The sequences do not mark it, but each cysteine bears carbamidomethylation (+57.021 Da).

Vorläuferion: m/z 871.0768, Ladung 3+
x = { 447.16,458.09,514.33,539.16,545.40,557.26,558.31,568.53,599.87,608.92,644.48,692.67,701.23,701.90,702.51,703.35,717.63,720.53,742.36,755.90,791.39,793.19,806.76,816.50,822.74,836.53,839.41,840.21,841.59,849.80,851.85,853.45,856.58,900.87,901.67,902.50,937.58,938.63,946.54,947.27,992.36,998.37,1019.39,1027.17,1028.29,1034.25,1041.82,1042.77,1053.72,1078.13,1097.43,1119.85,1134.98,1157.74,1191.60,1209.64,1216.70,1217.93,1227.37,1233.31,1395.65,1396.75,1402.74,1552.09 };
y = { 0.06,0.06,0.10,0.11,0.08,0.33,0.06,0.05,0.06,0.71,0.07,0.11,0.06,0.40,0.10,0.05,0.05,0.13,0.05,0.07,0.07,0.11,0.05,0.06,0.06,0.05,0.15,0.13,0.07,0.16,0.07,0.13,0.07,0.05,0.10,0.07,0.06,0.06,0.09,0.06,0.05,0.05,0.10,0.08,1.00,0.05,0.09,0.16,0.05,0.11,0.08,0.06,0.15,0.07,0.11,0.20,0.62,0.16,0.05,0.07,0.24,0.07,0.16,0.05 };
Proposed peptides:
#1 [+43.0058]-DGQNVYFNDIWPSMDEINALVK (long shot)
Precursor neutral mass: 2610.209 Da
Assigned peaks: 458.09 -> b4; 557.26 -> b5; 558.31 -> b5 isotope; 599.87 -> y11-18^2; 608.92 -> y11^2; 701.90 -> y12^2; 839.41 -> a7; 901.67 -> y8; 902.50 -> y8 isotope; 937.58 -> y16-18^2; 946.54 -> y16^2; 1028.29 -> y17^2; 1134.98 -> y19^2; 1191.60 -> b10-18; 1209.64 -> b10; 1216.70 -> y11; 1227.37 -> y21^2; 1233.31 -> b21^2; 1395.65 -> b11; 1396.75 -> b11 isotope; 1402.74 -> y12

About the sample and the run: The sample was sourced from Bacillus subtilis subsp. subtilis str. 168. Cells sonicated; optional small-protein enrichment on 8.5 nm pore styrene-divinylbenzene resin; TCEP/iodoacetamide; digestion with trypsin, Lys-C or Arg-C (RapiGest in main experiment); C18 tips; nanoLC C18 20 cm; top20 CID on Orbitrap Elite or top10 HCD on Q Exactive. Sample details: strain: 168 trp+; material: cells; extract: Lys-C digest; method: LTQ Orbitrap Elite, CID. Protein digestion was performed with trypsin. Note that fragmentation was by CID. Fragment m/z values are accurate only to about 0.5.